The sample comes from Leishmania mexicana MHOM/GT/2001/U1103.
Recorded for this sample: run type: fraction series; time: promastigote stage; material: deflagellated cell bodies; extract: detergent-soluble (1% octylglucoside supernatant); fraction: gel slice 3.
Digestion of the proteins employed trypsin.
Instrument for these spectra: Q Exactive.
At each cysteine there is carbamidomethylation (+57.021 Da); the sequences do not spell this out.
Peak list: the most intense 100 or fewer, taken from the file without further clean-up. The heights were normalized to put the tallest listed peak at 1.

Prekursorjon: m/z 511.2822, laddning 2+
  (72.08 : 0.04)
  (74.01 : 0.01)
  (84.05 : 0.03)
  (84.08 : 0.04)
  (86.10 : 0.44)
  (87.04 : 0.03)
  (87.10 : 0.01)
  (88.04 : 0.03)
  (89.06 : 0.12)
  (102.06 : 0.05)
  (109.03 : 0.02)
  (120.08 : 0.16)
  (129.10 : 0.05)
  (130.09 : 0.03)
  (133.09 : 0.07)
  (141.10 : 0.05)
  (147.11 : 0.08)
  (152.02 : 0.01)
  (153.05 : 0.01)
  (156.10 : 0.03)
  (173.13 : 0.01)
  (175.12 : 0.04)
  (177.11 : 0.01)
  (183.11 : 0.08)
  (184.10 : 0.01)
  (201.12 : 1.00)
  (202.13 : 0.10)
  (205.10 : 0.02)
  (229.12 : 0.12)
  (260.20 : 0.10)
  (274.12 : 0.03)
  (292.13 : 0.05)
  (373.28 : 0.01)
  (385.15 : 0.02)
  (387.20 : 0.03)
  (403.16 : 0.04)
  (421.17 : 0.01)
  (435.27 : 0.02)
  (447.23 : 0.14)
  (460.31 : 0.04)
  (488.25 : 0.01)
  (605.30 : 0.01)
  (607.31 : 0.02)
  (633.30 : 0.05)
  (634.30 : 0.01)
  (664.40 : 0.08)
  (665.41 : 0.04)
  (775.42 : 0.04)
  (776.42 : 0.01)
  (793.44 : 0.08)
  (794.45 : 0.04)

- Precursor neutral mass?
  M = (m/z − 1.00728) × 2 = 1020.550 Da.

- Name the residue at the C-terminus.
  K (lysine).

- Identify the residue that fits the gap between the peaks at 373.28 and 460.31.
  The separation is 87.03, consistent with serine (S) at residue mass 87.03.

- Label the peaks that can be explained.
  201.12 (a2), 86.10 (L/I immonium), 120.08 (F immonium), 229.12 (b2), 202.13 (a2 13C), 260.20 (y2), 793.44 (y7), 147.11 (y1), 664.40 (y6), 102.06 (E immonium), 292.13 (int(GFS)), 129.10 (y1-H2O), 460.31 (y4), 794.45 (y7 13C), 84.08 (K-NH3 immonium), 665.41 (y6 13C), 88.04 (a1), 274.12 (int(GFS-H2O)), 84.05 (E-H2O immonium), 130.09 (y1-NH3), 205.10 (int(GF)), 87.10 (L/I immonium 13C), 373.28 (y3)

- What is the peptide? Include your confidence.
  DLEGFSLLK
Probability: 99%